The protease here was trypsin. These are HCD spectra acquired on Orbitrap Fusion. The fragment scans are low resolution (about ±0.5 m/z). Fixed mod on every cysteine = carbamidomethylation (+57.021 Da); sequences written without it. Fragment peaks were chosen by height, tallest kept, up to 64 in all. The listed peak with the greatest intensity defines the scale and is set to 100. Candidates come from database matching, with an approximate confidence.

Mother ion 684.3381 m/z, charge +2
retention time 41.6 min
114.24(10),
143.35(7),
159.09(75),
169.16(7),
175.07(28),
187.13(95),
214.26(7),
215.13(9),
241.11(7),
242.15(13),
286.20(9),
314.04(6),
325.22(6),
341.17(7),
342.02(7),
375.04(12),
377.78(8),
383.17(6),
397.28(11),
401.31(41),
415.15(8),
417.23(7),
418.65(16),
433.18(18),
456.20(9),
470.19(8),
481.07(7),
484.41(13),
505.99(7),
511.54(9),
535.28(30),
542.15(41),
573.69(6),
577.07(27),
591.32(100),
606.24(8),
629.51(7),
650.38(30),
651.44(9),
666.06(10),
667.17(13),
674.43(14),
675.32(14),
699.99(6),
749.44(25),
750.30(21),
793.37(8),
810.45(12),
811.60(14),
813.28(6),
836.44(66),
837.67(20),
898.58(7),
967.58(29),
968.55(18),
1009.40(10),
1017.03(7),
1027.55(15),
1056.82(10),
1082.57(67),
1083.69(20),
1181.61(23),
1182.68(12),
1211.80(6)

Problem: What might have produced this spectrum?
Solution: SVVDMSVDTMKR
Estimated probability: 0.99

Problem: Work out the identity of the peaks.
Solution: 159.09 (a2), 169.16 (b2-H2O), 175.07 (y1), 187.13 (b2), 286.20 (b3), 383.17 (b4-H2O), 401.31 (b4), 417.23 (y3-NH3), 484.41 (y8++), 535.28 (y4), 542.15 (y9++), 591.32 (y10++), 650.38 (y5), 651.44 (y5 M+1), 749.44 (y6), 836.44 (y7), 967.58 (y8), 968.55 (y8 M+1), 1082.57 (y9), 1083.69 (y9 M+1), 1181.61 (y10), 1182.68 (y10 M+1)

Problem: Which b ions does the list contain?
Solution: b2, b3 and b4.

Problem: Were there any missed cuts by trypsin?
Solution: 1, namely after K11.